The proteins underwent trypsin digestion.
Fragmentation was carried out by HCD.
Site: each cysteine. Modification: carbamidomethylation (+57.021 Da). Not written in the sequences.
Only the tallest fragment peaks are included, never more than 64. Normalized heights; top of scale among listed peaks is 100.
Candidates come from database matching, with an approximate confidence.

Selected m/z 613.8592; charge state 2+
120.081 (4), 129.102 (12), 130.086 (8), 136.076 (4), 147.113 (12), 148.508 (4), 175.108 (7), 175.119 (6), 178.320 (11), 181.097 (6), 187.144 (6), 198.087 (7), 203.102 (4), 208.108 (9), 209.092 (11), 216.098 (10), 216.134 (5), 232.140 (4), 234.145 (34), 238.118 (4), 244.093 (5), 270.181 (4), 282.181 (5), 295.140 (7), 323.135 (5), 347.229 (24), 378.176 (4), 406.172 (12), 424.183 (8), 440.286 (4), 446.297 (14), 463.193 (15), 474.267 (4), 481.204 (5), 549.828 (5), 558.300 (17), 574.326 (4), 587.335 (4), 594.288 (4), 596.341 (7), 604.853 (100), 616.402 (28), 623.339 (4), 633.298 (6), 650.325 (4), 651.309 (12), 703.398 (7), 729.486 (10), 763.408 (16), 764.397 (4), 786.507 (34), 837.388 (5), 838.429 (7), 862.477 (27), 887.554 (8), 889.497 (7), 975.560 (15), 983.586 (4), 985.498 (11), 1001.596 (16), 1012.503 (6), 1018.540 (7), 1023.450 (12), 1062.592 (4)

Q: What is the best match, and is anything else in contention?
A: QPGGTGLGLVISK
Confidence: 0.99

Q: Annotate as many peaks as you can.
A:
* 129.10 = y1-18
* 130.09 = y1-17
* 147.11 = y1
* 198.09 = int. GGT-18
* 208.11 = b2-18
* 209.09 = b2-17
* 216.10 = int. GGT
* 216.13 = y2-18
* 234.15 = y2
* 270.18 = int. GLV
* 323.14 = b4-17
* 347.23 = y3
* 424.18 = b5-17
* 446.30 = y4
* 481.20 = b6-17
* 549.83 = y12^2
* 594.29 = b7-17
* 604.85 = precursor-18^2
* 616.40 = y6
* 650.33 = b8-18
* 651.31 = b8-17
* 729.49 = y7
* 763.41 = b9-18
* 764.40 = b9-17
* 786.51 = y8
* 862.48 = b10-18
* 887.55 = y9
* 975.56 = b11-18
* 983.59 = y11-18
* 1001.60 = y11
* 1062.59 = b12-18

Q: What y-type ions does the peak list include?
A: y1, y2, y3, y4, y6, y7, y8, y9, y11 and y12.

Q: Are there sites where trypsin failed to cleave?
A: Zero.

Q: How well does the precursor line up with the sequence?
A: With a calculated m/z of 613.8588, the error comes to +0.7 ppm.